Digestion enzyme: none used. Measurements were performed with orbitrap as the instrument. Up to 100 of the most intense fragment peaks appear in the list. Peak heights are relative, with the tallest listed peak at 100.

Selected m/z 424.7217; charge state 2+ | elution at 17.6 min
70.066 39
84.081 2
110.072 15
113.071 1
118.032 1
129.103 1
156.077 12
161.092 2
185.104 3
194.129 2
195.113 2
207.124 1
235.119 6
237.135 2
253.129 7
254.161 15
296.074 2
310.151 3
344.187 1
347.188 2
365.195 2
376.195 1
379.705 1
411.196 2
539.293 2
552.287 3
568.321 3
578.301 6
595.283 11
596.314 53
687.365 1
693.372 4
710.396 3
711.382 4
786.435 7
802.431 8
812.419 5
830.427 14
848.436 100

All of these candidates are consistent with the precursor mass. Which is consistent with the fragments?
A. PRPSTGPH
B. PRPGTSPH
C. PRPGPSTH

A
Count the b and y ions that match: 11 for A, 8 for B and 6 for C.

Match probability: 99%
Explained peaks: immonium P = 70.066 | immonium H = 110.072 | y1 = 156.077 | y2-H2O = 235.119 | b2-NH3 = 237.135 | y2 = 253.129 | b2 = 254.161 | y3 = 310.151 | b7^2 = 347.188 | y7^2 = 376.195 | y4 = 411.196 | b5 = 539.293 | a6 = 568.321 | b6-H2O = 578.301 | y6 = 595.283 | b6 = 596.314 | b7 = 693.372 | prec = 848.436